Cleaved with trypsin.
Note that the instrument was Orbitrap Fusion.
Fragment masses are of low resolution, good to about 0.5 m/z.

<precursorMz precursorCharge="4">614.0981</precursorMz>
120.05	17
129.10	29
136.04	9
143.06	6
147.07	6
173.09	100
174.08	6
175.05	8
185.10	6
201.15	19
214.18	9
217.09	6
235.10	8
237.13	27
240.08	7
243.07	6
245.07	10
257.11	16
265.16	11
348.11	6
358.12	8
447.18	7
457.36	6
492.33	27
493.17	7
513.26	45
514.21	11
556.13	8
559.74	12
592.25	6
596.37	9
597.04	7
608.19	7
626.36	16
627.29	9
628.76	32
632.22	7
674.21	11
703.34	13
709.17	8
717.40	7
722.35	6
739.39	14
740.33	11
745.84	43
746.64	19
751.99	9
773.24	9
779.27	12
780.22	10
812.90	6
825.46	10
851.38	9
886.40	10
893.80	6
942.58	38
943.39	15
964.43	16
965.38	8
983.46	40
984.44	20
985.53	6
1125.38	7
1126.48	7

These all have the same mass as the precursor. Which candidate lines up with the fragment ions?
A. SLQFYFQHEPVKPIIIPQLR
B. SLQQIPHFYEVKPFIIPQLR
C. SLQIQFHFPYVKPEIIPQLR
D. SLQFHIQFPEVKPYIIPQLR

B = SLQQIPHFYEVKPFIIPQLR.

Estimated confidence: almost certain, 99%
Fragment ions: 175.05 [y1]; 513.26 [y4]; 257.11 [y4^2]; 626.36 [y5]; 739.39 [y6]; 886.40 [y7]; 983.46 [y8]; 492.33 [y8^2]; 825.46 [y13^2]; 596.37 [y14^3]; 942.58 [y15^2]; 628.76 [y15^3]; 709.17 [y17^3]; 201.15 [b2]; 173.09 [a2]; 751.99 [y12^2 or y18^3]; 120.05 [Imm-F]; 136.04 [Imm-Y]; 514.21 [y4+i]; 984.44 [y8+i]